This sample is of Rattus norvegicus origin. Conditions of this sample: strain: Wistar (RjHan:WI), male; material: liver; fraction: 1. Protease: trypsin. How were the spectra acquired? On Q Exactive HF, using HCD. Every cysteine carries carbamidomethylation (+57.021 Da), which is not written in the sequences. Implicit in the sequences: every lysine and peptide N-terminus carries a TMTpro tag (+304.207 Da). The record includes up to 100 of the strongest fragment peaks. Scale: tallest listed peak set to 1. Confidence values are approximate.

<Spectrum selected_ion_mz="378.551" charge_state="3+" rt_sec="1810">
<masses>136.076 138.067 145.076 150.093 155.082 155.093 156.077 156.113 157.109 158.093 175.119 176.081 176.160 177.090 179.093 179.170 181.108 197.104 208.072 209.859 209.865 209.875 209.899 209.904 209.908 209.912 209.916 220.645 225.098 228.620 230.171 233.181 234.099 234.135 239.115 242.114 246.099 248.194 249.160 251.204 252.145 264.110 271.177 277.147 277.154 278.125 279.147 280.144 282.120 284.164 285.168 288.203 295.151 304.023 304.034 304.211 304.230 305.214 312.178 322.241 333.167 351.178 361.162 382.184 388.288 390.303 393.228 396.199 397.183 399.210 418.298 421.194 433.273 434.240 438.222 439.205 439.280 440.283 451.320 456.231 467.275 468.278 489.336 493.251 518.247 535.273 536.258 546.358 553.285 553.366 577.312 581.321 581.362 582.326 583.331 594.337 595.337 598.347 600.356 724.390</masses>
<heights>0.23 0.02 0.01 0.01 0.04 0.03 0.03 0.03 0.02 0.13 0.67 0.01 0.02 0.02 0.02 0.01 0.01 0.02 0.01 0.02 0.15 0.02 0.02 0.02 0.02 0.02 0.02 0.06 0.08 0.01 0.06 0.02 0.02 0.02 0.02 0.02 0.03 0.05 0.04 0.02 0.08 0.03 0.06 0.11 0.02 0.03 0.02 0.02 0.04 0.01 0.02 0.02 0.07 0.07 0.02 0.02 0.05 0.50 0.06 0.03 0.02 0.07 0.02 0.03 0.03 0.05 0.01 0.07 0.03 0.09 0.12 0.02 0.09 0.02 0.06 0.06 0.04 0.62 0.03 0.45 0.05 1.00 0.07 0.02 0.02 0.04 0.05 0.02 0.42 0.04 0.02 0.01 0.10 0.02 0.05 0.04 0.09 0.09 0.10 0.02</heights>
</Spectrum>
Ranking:
* YLPGSHR, firm
Mods: only the fixed ones; Theoretical neutral mass: 1132.6314 Da; Intensity explained: 66%; Species: Rattus norvegicus
Ions assigned: y1 = 175.119 | y2 = 312.178 | y3 = 399.210 | y4 = 456.231 | y4(2+) = 228.620 | y5 = 553.285 | y5(2+) = 277.147 | b1 = 468.278 | b2 = 581.362 | y1-H2O = 157.109 | y1-NH3 = 158.093 | y2-NH3 = 295.151 | y3-NH3 = 382.184 | y4-H2O = 438.222 | y4-NH3 = 439.205 | y5-H2O = 535.273 | y5-NH3 = 536.258 | a1 = 440.283 | a2 = 553.366 | int. PG = 155.082 | int. SH-CO = 197.104 | int. SH = 225.098 | int. PGS = 242.114 | int. GSH-H2O = 264.110 | int. GSH = 282.120 | immonium Y = 136.076 | intact tag = 305.214